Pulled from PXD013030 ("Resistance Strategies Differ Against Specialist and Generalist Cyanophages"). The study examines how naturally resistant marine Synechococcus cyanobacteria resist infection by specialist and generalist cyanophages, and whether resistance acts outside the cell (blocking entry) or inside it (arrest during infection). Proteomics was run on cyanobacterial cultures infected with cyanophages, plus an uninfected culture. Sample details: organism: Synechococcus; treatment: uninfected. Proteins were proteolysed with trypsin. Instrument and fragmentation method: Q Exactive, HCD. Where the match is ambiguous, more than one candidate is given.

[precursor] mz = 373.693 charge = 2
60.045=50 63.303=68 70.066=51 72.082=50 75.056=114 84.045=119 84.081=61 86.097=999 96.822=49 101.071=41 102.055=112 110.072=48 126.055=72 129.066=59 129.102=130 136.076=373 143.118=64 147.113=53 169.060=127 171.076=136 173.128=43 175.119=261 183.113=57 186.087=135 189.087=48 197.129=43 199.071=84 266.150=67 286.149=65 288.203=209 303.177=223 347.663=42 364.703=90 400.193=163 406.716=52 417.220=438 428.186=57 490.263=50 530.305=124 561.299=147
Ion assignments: y1 (175.119), y2 (288.203), y4 (490.263), y5 (561.299), b2 (186.087), b2-NH3 (169.060), imm S (60.045), imm Q-NH3 (84.045), imm L/I (86.097), imm Q (101.071)
Assignment: GQASDIR
Reliability: 45%
Other possibilities: GQASDLR (prob. 45%)